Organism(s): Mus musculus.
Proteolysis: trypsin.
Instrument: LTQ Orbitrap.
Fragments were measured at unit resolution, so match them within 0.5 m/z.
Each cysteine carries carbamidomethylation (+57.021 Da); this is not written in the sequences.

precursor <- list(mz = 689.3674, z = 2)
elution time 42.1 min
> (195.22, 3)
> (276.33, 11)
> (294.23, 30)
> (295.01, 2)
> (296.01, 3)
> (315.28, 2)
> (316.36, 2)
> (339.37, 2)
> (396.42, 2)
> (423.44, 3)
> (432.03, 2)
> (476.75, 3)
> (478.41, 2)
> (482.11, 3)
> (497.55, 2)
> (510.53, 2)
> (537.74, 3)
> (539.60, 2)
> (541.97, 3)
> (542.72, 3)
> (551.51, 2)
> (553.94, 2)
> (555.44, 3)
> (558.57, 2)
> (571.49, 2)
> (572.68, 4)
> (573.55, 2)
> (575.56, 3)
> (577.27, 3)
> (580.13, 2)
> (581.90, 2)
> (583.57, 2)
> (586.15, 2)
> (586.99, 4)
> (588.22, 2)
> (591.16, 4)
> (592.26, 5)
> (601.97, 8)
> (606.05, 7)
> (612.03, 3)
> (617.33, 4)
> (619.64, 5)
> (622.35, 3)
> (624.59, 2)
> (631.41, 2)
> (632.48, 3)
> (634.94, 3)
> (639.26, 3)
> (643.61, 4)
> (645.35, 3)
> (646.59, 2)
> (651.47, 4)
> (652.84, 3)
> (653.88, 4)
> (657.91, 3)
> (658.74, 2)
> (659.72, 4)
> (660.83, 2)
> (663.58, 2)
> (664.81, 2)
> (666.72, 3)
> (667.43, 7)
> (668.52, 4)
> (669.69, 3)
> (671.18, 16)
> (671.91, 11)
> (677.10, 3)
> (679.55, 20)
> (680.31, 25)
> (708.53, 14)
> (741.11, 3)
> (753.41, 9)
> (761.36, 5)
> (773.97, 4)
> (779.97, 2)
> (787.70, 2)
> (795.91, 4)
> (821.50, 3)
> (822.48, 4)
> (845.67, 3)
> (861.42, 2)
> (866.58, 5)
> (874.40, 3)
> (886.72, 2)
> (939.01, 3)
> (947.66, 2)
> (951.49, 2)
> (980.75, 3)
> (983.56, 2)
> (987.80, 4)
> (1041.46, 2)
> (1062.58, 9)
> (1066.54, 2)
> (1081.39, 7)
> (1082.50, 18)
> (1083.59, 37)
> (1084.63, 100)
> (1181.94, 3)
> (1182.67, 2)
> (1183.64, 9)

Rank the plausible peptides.
1. GHVPLIAVCDYK[Label:13C(6)] 0.99

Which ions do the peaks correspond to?
* 761.36 = y6
* 874.40 = y7
* 1084.63 = y9
* 1183.64 = y10
* 195.22 = b2
* 294.23 = b3
* 617.33 = b6
* 1062.58 = b10
* 680.31 = p-H2O++

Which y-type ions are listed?
y6, y7, y9 and y10.

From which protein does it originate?
Plectin (Plec, Q9QXS1), residues 950 to 961.

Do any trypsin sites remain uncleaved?
Zero missed sites.

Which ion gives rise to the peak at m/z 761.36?
It is y6 at m/z 761.36: the last 6 residues (AVCDYK), charge 1+.